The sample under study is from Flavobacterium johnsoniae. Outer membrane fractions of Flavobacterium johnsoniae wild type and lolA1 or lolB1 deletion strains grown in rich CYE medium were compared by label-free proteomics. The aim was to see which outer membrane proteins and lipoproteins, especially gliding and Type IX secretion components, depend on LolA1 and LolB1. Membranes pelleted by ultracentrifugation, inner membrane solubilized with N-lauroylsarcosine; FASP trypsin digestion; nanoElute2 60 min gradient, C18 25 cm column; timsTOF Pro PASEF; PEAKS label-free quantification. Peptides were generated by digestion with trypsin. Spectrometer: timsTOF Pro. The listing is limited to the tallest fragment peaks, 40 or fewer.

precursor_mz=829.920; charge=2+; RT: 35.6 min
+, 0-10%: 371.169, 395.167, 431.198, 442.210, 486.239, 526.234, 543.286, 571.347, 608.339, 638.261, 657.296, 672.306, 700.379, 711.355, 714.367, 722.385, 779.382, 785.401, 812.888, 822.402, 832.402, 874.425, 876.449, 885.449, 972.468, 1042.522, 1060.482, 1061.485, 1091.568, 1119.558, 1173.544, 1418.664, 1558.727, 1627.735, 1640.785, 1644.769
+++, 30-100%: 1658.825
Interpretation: KLDEIDAAADALEER
Posterior probability: 90%
Runners-up: n/a
Modified residues: none | Theoretical neutral mass: 1657.8159 Da | Share of listed intensity explained: 59% | Bond coverage: 3 of 14 | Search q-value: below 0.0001 | Neutral mass: 1657.825 Da | Residues the ladder does not order: K1-I5, A8-R15
Fragment assignments:
* 714.367 = b6
* 785.401 = b7
* 874.425 = y8
* 1060.482 = y10
* 1061.485 = y10 iso1
* 1658.825 = precursor